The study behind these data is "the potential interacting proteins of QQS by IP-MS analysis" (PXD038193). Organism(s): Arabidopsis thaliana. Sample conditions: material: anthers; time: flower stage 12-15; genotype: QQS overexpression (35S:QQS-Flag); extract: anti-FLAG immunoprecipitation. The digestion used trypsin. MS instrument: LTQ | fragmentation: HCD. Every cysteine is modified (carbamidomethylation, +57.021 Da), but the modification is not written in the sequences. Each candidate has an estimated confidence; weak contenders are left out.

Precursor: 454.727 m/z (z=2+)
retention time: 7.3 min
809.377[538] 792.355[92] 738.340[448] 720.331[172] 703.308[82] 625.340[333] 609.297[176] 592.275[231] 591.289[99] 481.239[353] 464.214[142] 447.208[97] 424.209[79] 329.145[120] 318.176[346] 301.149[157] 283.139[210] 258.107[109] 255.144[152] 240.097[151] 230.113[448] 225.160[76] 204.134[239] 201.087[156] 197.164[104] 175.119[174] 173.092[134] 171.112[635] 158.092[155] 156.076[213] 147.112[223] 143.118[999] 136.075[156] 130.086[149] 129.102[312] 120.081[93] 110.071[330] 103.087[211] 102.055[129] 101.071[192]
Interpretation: VAEQYNGK, firm, 99%
Modifications: none | Explained intensity: 74% | Bonds covered: 7 of 7 | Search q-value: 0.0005 | Precursor neutral mass: 907.439 Da | Residues whose order the peaks leave open: none
Peak assignments: imm Q at 101.071 | imm E at 102.055 | y1-H2O at 129.102 | y1-NH3 at 130.086 | imm Y at 136.075 | a2 at 143.118 | y1 at 147.112 | b2 at 171.112 | int(AE-CO) at 173.092 | int(AE) at 201.087 | y2 at 204.134 | int(EQ-CO) at 230.113 | int(EQ-H2O) at 240.097 | int(EQ) at 258.107 | y3-NH3 at 301.149 | y3 at 318.176 | int(AEQ) at 329.145 | y4-NH3 at 464.214 | y4 at 481.239 | y5-NH3 at 592.275 | y5 at 609.297 | y6-H2O at 720.331 | y6 at 738.340 | y7-NH3 at 792.355 | y7 at 809.377